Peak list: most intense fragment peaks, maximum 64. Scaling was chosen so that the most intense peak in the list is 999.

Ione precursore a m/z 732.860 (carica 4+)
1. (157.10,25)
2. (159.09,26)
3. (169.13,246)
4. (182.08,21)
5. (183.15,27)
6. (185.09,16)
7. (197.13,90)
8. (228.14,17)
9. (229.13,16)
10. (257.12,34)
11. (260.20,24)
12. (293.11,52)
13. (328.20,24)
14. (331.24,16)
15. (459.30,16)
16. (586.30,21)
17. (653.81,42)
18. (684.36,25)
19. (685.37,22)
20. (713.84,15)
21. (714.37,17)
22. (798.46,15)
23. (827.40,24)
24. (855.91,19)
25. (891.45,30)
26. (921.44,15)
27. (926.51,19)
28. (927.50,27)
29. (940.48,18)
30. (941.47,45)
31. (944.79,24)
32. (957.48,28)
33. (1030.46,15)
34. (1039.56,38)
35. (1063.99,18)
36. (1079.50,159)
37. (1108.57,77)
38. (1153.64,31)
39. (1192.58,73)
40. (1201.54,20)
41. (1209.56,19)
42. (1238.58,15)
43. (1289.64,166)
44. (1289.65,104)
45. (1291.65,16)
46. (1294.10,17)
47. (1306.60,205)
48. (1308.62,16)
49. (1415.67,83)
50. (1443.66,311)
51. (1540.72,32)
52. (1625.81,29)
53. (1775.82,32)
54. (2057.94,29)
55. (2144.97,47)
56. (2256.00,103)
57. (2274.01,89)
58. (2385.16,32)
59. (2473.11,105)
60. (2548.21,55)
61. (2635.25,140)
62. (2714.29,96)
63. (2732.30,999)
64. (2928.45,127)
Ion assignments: y2+ +LK 260.20, y3+ +A 331.24, y4+ +Q 459.30, y8+ 891.45, y10+ +GM 1079.50, y11+ +L 1192.58, y12+ +P 1289.64, y13++ +H 713.84, y16+ +YAD 1775.82, y21+ 2385.16, y22+ +Y 2548.21, y23+ +S 2635.25, y24+ +P 2732.30, b2+ +PV 197.13, y19-NH3++ 1063.99, y24-H2O+ 2714.29, a2+ 169.13, PS-CO internal 157.10, PS internal 185.09
Putative peptide: PVPSYIQRPDYADHPLGMSESEQALK
Confidence in the match: 0.98
Other contenders: -
Elemental formula: C129H198N34O42S; Calculated mass: 2927.4124 Da; Backbone bonds with an ion: 13 of 25; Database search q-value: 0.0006; Protein match: Methionine aminopeptidase 1 (Metap1, Q8BP48); Position in protein: 98-123; Neutral mass: 2927.411 Da

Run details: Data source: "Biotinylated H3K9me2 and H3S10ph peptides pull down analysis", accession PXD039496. The sample analysed here came from Mus musculus. Conditions of this sample: strain: EGFP-SSC cell line; material: spermatogonial stem cell lysate; treatment: H3S10ph peptide bait; time: 48 h differentiation co-culture; extract: biotin-streptavidin peptide pull-down, on-bead digest. Peptides were generated by digestion with trypsin. The instrument was Orbitrap Fusion Lumos. Fragments with a clear isotope pattern were recalculated as singly charged ions.